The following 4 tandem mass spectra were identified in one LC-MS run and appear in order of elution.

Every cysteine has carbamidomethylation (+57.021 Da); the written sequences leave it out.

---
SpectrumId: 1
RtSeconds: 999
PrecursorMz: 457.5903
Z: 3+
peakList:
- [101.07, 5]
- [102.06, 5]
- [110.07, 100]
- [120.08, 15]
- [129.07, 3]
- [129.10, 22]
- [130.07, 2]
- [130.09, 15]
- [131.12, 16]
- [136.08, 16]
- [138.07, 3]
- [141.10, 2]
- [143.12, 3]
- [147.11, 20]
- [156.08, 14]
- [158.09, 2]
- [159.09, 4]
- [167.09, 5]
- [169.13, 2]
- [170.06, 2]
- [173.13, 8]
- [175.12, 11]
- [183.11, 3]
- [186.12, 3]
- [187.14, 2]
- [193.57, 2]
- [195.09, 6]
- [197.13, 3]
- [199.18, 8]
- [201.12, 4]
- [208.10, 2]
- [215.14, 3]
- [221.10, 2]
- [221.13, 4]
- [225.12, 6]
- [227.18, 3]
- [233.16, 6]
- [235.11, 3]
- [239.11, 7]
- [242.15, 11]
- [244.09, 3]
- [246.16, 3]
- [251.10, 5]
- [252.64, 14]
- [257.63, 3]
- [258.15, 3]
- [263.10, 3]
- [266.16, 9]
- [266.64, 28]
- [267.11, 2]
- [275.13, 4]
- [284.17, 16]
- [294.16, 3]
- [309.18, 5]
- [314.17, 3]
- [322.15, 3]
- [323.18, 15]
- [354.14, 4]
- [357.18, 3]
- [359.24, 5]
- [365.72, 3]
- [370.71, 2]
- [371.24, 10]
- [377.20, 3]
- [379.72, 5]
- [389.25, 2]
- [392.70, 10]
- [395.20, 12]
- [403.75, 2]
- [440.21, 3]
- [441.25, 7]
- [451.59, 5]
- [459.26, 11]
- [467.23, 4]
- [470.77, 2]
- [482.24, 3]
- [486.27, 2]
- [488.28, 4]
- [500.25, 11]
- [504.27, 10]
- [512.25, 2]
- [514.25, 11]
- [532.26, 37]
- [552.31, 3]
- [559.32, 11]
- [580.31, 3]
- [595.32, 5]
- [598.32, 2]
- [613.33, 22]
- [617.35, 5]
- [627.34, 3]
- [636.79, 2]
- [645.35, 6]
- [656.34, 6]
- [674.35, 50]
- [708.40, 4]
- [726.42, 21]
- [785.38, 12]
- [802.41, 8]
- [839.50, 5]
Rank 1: HTVGHIILSEHK
Match probability: 0.99
PTMs: none | Precursor mass error: +1.8 ppm | Order taken from the database: V3-G4, S9-E10
Assignments: 147.11: y1, 284.17: y2, 500.25: y4, 613.33: y5, 726.42: y6, 839.50: y7, 617.35: y11(2+), 239.11: b2, 395.20: b4, 532.26: b5, 266.64: b5(2+), 645.35: b6, 323.18: b6(2+), 379.72: b7(2+), 129.10: y1-H2O, 130.09: y1-NH3, 266.16: y2-H2O, 482.24: y4-H2O, 595.32: y5-H2O, 708.40: y6-H2O, 221.10: b2-H2O, 377.20: b4-H2O, 514.25: b5-H2O, 257.63: b5-H2O(2+), 627.34: b6-H2O, 314.17: b6-H2O(2+), 370.71: b7-H2O(2+), 470.77: b9-H2O(2+), 504.27: a5, 451.59: p-H2O(3+), 167.09: int GH-CO, 173.13: int TV-CO, 183.11: int TV-H2O, 195.09: int GH, 199.18: int II-CO, 201.12: int TV, 227.18: int II, 258.15: int TVG, 267.11: int EH, 294.16: int VGH, 354.14: int SEH, 467.23: int LSEH, 102.06: Imm-E, 110.07: Imm-H

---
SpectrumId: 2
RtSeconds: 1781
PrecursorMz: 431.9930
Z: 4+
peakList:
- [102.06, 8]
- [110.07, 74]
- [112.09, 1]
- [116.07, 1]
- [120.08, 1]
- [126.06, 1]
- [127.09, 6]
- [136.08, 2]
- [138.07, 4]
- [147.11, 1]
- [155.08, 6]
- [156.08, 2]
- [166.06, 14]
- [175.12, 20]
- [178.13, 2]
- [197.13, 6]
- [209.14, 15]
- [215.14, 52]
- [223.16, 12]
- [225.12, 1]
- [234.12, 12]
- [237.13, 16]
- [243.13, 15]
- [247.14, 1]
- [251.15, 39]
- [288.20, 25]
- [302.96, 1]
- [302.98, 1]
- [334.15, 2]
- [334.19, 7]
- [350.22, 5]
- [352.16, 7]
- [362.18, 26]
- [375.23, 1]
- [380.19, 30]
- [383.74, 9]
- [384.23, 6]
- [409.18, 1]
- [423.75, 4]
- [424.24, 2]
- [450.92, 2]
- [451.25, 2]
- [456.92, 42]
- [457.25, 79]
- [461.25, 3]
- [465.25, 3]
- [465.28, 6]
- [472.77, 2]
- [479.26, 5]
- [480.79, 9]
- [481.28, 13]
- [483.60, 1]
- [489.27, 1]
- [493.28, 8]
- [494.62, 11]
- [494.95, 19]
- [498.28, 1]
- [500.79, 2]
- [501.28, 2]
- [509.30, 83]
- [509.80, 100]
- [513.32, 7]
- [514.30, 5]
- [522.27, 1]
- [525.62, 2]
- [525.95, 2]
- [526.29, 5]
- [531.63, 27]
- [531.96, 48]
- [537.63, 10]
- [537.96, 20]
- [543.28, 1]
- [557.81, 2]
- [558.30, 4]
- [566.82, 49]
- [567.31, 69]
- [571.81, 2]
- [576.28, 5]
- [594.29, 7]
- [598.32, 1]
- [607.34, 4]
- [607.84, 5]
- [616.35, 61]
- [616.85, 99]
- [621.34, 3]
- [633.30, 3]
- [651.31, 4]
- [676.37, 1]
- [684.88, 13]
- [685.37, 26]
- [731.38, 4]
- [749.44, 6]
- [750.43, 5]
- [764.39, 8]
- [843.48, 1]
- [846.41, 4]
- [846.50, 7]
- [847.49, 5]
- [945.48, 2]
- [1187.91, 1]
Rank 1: LELHVDGPPPRPQ(deam)LR
Match probability: 0.99
PTMs: deamidation on Q13 | Precursor mass error: +3.4 ppm | Order taken from the database: P10-R11, P12-Q13
Assignments: 175.12: y1, 288.20: y2, 514.30: y4, 384.23: y6(2+), 481.28: y8(2+), 509.80: y9(2+), 567.31: y10(2+), 616.85: y11(2+), 685.37: y12(2+), 457.25: y12(3+), 494.95: y13(3+), 537.96: y14(3+), 243.13: b2, 493.28: b4, 247.14: b4(2+), 764.39: b7, 750.43: y6-NH3, 847.49: y7-NH3, 424.24: y7-NH3(2+), 472.77: y8-NH3(2+), 501.28: y9-NH3(2+), 558.30: y10-H2O(2+), 607.84: y11-H2O(2+), 676.37: y12-H2O(2+), 225.12: b2-H2O, 215.14: a2, 465.28: a4, 127.09: int GP-CO, 155.08: int GP, 209.14: int HV-CO, 223.16: int LH-CO, 237.13: int HV, 251.15: int LH, 350.22: int LHV, 352.16: int HVD, 362.18: int ELH-H2O, 380.19: int ELH, 409.18: int HVDG, 465.25: int LHVD, 479.26: int ELHV, 102.06: Imm-E, 110.07: Imm-H, 112.09: Imm-R-NH3

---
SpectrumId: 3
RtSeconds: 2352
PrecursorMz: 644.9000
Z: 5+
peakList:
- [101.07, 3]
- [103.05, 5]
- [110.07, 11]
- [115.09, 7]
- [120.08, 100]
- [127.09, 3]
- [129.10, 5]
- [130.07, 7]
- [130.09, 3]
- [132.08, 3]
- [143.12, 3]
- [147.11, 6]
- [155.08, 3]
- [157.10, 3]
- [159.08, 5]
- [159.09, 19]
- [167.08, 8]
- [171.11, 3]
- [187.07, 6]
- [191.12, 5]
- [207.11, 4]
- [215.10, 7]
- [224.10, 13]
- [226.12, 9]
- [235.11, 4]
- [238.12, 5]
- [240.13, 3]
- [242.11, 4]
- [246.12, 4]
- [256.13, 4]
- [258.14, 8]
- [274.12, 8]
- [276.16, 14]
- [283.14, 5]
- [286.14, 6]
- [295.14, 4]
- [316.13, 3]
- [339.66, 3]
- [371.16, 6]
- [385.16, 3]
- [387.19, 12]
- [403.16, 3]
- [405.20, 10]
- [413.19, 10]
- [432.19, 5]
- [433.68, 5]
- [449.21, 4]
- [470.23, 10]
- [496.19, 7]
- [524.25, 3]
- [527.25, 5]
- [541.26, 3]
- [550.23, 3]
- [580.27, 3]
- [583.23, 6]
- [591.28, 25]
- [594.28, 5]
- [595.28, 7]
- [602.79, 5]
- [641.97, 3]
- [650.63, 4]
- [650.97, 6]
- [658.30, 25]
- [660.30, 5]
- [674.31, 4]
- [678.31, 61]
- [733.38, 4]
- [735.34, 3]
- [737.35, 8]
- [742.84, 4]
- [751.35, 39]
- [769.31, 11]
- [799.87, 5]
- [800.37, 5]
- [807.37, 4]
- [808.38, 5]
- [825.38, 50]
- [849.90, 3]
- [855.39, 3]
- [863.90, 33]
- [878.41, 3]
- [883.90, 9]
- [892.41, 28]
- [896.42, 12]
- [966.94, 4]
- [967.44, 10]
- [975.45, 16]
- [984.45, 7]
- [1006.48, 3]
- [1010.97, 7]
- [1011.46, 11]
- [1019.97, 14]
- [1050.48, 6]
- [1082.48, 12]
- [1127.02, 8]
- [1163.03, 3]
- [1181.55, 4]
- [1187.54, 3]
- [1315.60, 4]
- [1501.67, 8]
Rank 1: DGWHSWPIAHQWPQGPSAVDAAFSWEEK as its M+1 isotope
Match probability: 0.90
PTMs: none | Order taken from the database: D1-H4, I8-A9, P16-S17
Assignments: 147.11: y1, 276.16: y2, 405.20: y3, 591.28: y4, 678.31: y5, 339.66: y5(2+), 825.38: y6, 413.19: y6(2+), 896.42: y7, 967.44: y8, 1082.48: y9, 1181.55: y10, 496.19: b4, 583.23: b5, 769.31: b6, 385.16: b6(2+), 433.68: b7(2+), 1050.48: b9, 1187.54: b10, 594.28: b10(2+), 1315.60: b11, 658.30: b11(2+), 1501.67: b12, 751.35: b12(2+), 799.87: b13(2+), 863.90: b14(2+), 892.41: b15(2+), 595.28: b15(3+), 984.45: b17(2+), 1019.97: b18(2+), 1127.02: b20(2+), 129.10: y1-H2O, 130.09: y1-NH3, 258.14: y2-H2O, 387.19: y3-H2O, 660.30: y5-H2O, 807.37: y6-H2O, 878.41: y7-H2O, 855.39: b14-NH3(2+), 883.90: b15-NH3(2+), 975.45: b17-H2O(2+), 1010.97: b18-H2O(2+), 1011.46: b18-NH3(2+), 127.09: int GP-CO, 143.12: int AV-CO, 155.08: int GP, 159.08: int SA, 171.11: int AV, 187.07: int DA, 207.11: int FS-CO, 215.10: int VD, 224.10: int GPS-H2O, 226.12: int PQ, 235.11: int FS, 238.12: int PSA-H2O, 242.11: int GPS, 246.12: int SW-CO, 256.13: int PSA, 274.12: int SW, 283.14: int PQG, 286.14: int AVD, 316.13: int WE, 470.23: int PSAVD, 541.26: int PSAVDA, 550.23: int FSWE, 733.38: int PIAHQW, 101.07: Imm-Q, 110.07: Imm-H, 120.08: Imm-F, 159.09: Imm-W, 800.37: b13(2+) iso1

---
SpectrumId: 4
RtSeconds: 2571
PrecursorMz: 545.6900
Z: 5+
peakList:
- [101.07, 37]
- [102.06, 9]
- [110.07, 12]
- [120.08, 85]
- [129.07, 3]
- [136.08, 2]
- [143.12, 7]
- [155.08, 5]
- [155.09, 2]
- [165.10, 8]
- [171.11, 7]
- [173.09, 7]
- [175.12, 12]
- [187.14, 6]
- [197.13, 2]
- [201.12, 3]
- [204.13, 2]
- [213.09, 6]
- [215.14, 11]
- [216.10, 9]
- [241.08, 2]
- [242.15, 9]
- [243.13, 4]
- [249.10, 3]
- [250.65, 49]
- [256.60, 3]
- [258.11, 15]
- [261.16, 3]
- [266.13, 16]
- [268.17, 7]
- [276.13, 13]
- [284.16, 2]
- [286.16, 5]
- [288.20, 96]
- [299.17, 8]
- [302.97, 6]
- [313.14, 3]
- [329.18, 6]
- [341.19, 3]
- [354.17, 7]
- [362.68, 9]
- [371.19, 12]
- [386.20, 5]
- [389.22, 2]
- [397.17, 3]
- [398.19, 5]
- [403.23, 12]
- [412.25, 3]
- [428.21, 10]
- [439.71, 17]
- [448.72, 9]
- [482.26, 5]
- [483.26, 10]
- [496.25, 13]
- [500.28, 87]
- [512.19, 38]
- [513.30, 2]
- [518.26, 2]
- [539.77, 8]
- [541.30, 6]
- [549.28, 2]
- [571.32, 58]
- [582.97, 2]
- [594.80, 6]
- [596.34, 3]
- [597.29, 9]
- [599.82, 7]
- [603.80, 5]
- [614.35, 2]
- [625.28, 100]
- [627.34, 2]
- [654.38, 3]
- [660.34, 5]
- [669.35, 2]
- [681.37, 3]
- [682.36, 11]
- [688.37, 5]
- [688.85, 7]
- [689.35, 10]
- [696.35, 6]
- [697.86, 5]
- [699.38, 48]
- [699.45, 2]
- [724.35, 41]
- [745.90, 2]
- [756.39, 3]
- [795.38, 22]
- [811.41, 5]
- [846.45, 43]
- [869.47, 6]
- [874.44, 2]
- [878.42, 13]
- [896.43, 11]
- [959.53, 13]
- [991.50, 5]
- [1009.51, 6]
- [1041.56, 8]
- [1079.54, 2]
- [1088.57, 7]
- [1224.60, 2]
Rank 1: HQMDLVATLSQLGLQELFQAPDLR as its M+1 isotope
Match probability: 0.85
Other candidates: HQMDLVATLSQLGLQ(deam)ELFQAPDLR 0.05
PTMs: none | Order taken from the database: H1-Q2, S10-Q11, L14-Q15
Assignments (top candidate): 175.12: y1, 288.20: y2, 403.23: y3, 500.28: y4, 250.65: y4(2+), 571.32: y5, 286.16: y5(2+), 699.38: y6, 846.45: y7, 959.53: y8, 1088.57: y9, 266.13: b2, 397.17: b3, 512.19: b4, 256.60: b4(2+), 625.28: b5, 313.14: b5(2+), 724.35: b6, 362.68: b6(2+), 795.38: b7, 398.19: b7(2+), 896.43: b8, 448.72: b8(2+), 1009.51: b9, 1224.60: b11, 669.35: b12(2+), 697.86: b13(2+), 386.20: y3-NH3, 483.26: y4-NH3, 681.37: y6-H2O, 682.36: y6-NH3, 341.19: y6-H2O(2+), 599.82: y10-H2O(2+), 1041.56: y19-NH3(2+), 249.10: b2-NH3, 354.17: b6-NH3(2+), 878.42: b8-H2O, 439.71: b8-H2O(2+), 991.50: b9-H2O, 496.25: b9-H2O(2+), 539.77: b10-H2O(2+), 603.80: b11-H2O(2+), 660.34: b12-H2O(2+), 688.85: b13-H2O(2+), 874.44: b16-NH3(2+), 597.29: a5, 696.35: a6, 143.12: int VA-CO, 155.08: int AT-H2O, 171.11: int VA, 173.09: int AT, 187.14: int TL-CO, 197.13: int TL-H2O, 201.12: int LS, 213.09: int PD, 215.14: int TL, 216.10: int SQ, 242.15: int QL, 243.13: int EL, 258.11: int QE, 261.16: int LF, 276.13: int FQ, 299.17: int QLG, 329.18: int LSQ, 371.19: int LQE, 389.22: int LFQ, 412.25: int QLGL, 428.21: int GLQE, 518.26: int QELF, 101.07: Imm-Q, 102.06: Imm-E, 110.07: Imm-H, 120.08: Imm-F, 689.35: b13-H2O(2+) iso1

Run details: Organism of origin: Homo sapiens. Sample conditions: material: blood plasma. Protease for the digest: trypsin. Fragmentation mode: HCD.